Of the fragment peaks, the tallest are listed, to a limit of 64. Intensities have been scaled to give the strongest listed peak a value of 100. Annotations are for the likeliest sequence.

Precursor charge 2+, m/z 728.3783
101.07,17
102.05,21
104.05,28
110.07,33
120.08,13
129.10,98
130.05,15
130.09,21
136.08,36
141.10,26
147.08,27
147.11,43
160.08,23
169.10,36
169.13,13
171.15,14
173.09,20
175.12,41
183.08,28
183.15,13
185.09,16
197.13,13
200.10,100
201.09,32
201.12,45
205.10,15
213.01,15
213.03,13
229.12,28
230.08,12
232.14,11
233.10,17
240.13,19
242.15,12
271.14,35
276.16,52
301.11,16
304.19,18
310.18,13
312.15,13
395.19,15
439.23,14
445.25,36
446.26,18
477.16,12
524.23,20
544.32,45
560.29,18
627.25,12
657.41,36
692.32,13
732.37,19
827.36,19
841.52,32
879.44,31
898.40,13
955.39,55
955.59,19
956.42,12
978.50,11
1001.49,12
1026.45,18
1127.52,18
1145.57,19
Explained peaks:
mz,ion
544.32,y5
175.12,y1
657.41,y6
445.25,y4
201.09,b2
841.52,y8
183.08,b2-H2O
102.05,Imm-E
173.09,a2
Best hit: AENDANIAIVGNVR
Posterior probability: 0.99
Modified residues: none
Precursor error: -3.9 ppm
Explained intensity: 18%
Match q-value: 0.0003
Measured neutral mass: 1454.742 Da
Termini: one end was not made by the enzyme
Order taken from the database: A1-E2, N3-N6, I7-A8, G11-V13

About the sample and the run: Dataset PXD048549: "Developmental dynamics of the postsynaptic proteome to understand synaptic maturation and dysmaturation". The study's record names Callithrix jacchus and Mus musculus. Sample conditions: health: normal; time: adult; extract: postsynaptic density fraction. Enzyme: trypsin. Mass spectrometer Q Exactive HF-X, fragmentation HCD.